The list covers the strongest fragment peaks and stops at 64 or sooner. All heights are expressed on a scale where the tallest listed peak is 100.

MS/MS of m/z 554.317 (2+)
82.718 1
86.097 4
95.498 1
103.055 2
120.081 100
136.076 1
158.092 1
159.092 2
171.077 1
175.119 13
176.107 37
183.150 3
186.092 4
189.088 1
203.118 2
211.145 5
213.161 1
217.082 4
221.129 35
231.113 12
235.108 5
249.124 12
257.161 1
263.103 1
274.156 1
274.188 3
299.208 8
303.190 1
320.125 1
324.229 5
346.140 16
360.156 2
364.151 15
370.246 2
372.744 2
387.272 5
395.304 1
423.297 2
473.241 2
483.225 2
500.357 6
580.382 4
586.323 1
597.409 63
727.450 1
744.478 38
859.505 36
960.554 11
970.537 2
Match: FTDFPLLVR [0.99]
Mods: none
Formula: C54H82N12O13
Monoisotopic mass: 1106.6124 Da
Explained intensity: 87%
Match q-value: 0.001
Residues whose order the peaks leave open: none
Annotation:
- 175.12: y1
- 274.19: y2
- 387.27: y3
- 500.36: y4
- 597.41: y5
- 299.21: y5++
- 744.48: y6
- 372.74: y6++
- 859.51: y7
- 960.55: y8
- 249.12: b2
- 364.15: b3
- 158.09: y1-NH3
- 257.16: y2-NH3
- 370.25: y3-NH3
- 580.38: y5-NH3
- 727.45: y6-NH3
- 231.11: b2-H2O
- 346.14: b3-H2O
- 221.13: a2
- 183.15: int. PL-CO
- 189.09: int. TD-CO
- 211.15: int. PL
- 213.16: int. LV
- 217.08: int. TD
- 235.11: int. DF-CO
- 263.10: int. DF
- 324.23: int. PLL
- 360.16: int. DFP
- 423.30: int. PLLV
- 473.24: int. DFPL
- 86.10: immonium L/I
- 120.08: immonium F

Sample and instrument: Experimental condition: material: groundwater filter biomass (0.2 µm); setting: karstic carbonate rock aquifer groundwater; extract: phenol-chloroform protein extract, in-gel tryptic digest. Protein cleavage by trypsin. Acquisition: HCD on Q Exactive HF.